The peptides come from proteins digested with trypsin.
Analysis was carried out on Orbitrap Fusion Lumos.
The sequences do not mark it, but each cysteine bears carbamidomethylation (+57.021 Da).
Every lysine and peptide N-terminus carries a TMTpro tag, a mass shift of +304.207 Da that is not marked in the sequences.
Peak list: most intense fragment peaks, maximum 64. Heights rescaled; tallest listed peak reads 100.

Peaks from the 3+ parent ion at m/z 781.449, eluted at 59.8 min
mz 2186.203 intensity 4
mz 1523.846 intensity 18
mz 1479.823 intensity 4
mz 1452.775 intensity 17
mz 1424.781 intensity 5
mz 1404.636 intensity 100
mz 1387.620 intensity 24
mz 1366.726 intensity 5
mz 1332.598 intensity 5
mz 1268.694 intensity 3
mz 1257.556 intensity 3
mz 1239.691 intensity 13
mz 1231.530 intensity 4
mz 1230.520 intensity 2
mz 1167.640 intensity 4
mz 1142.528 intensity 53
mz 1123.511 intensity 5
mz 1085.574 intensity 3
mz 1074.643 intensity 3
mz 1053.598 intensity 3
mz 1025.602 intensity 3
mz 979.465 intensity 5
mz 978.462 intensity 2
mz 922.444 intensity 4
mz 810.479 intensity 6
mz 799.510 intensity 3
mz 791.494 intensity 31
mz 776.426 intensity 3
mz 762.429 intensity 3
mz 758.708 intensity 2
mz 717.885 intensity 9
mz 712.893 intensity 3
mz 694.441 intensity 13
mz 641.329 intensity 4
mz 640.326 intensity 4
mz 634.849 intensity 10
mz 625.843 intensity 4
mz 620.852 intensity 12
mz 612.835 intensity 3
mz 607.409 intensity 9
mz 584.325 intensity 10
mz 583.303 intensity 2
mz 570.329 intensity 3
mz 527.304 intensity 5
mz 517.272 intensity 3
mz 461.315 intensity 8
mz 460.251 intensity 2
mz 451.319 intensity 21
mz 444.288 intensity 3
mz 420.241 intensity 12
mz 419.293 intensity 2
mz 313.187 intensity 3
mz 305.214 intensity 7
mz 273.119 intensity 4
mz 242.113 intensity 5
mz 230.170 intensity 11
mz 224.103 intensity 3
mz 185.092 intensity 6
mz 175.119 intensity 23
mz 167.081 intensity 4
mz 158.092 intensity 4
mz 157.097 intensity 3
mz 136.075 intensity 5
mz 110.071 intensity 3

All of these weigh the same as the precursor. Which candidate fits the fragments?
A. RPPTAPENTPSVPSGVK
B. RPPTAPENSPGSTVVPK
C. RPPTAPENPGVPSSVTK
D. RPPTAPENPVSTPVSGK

A fits best. For the b and y ions, the match counts are 14 for A, 6 for B, 6 for C and 9 for D.

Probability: 0.99
Assigned peaks: int(PSG-H2O) 224.103; int(PSG) 242.113; tag ion 305.214; y1 451.319; b1 461.315; b7++ 527.304; b8++ 584.325; y3 607.409; b9-H2O++ 625.843; b9++ 634.849; y4 694.441; b11-H2O++ 717.885; b12++ 776.426; y5 791.494; b5-NH3 810.479; a7 1025.602; b7 1053.598; y8 1074.643; b8 1167.640; b9 1268.694; a11 1424.781; b11 1452.775
Probable second peptide in the scan: DYGPGSYGGLDR (2+), giving y1 175.119; y4 460.251; y5 517.272; b2 583.303; b3 640.326; y10 978.462